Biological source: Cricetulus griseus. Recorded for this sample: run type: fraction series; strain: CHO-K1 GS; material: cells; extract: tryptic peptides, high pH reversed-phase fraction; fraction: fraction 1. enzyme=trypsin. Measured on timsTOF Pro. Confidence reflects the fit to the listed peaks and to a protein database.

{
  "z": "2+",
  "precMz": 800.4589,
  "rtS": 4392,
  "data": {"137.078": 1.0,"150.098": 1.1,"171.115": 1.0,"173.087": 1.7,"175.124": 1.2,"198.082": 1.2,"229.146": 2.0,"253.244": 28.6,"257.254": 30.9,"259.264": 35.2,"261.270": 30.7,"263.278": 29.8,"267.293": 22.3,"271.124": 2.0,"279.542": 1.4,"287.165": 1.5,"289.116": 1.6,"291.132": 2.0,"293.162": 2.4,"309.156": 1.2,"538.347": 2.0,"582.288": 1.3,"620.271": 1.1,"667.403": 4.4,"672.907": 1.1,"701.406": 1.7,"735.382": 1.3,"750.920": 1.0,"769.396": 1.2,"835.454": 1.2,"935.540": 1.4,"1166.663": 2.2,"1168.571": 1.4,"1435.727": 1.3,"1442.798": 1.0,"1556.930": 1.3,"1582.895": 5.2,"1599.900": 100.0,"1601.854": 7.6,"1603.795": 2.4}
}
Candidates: {"(+304.21)-ETEAVVESK(+304.21)": 0.90}
Modified residues: a TMTpro tag on the N-terminus and a TMTpro tag on K9 | Chemical formula: C57[13C]14H120N12[15N]4O24 | Error: +1.2 ppm | Explained intensity: 32% | From protein: Peptidylglycine alpha-amidating monooxygenase (Pam, A0A8C2LX73) | Order not fixed by the main ion series: T2-A4, S8-K9
Annotated peaks: y2 at 538.347; y3 at 667.403; y8 at 1166.663; b4 at 735.382; precursor at 1599.900